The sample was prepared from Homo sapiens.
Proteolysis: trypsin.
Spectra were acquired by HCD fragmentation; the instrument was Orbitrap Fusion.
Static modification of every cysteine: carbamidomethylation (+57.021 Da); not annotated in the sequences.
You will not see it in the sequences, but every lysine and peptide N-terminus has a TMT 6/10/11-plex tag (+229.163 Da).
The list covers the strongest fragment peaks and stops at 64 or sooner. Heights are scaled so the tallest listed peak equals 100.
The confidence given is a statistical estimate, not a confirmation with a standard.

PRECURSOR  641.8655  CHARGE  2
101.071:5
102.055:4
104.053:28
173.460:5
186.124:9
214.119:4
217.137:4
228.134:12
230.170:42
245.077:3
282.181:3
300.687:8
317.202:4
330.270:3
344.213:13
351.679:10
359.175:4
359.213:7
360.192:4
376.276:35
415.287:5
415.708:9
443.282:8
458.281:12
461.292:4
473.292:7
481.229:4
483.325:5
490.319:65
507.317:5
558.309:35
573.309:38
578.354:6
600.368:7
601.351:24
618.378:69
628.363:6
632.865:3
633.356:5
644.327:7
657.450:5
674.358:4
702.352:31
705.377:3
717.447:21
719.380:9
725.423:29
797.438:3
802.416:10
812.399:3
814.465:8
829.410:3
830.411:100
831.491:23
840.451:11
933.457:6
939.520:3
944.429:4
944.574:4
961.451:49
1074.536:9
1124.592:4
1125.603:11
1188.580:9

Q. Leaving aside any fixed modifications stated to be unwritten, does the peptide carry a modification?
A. Yes. On the peptide: deamidation on N3.

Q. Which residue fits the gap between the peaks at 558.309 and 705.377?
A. The residue matching the gap of 147.068 is phenylalanine (F), residue mass 147.068.

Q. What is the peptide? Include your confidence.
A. NVN[Deamidated]FAMK 0.99

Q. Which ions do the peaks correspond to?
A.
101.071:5 [unknown]
102.055:4 [unknown]
104.053:28 [Imm-M]
173.460:5 [unknown]
186.124:9 [unknown]
214.119:4 [unknown]
217.137:4 [unknown]
228.134:12 [unknown]
230.170:42 [whole tag]
245.077:3 [unknown]
282.181:3 [unknown]
300.687:8 [unknown]
317.202:4 [unknown]
330.270:3 [unknown]
344.213:13 [b1]
351.679:10 [unknown]
359.175:4 [unknown]
359.213:7 [unknown]
360.192:4 [unknown]
376.276:35 [y1]
415.287:5 [a2]
415.708:9 [unknown]
443.282:8 [b2]
458.281:12 [unknown]
461.292:4 [unknown]
473.292:7 [unknown]
481.229:4 [unknown]
483.325:5 [unknown]
490.319:65 [unknown]
507.317:5 [y2]
558.309:35 [b3]
573.309:38 [unknown]
578.354:6 [y3]
600.368:7 [unknown]
601.351:24 [unknown]
618.378:69 [unknown]
628.363:6 [unknown]
632.865:3 [prec-H2O(2+)]
633.356:5 [prec-NH3(2+)]
644.327:7 [unknown]
657.450:5 [unknown]
674.358:4 [unknown]
702.352:31 [unknown]
705.377:3 [b4]
717.447:21 [unknown]
719.380:9 [unknown]
725.423:29 [y4]
797.438:3 [unknown]
802.416:10 [unknown]
812.399:3 [unknown]
814.465:8 [unknown]
829.410:3 [unknown]
830.411:100 [unknown]
831.491:23 [unknown]
840.451:11 [y5]
933.457:6 [unknown]
939.520:3 [y6]
944.429:4 [unknown]
944.574:4 [unknown]
961.451:49 [unknown]
1074.536:9 [unknown]
1124.592:4 [unknown]
1125.603:11 [unknown]
1188.580:9 [unknown]

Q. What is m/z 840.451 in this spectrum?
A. The m/z 840.451 peak is y5, meaning the last 5 residues (NFAMK), charge 1+.

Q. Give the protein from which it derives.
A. A-kinase anchor protein 3 (AKAP3, O75969), residues 419 to 425.

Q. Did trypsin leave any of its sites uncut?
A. Zero missed sites.

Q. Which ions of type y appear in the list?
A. y1, y2, y3, y4, y5 and y6.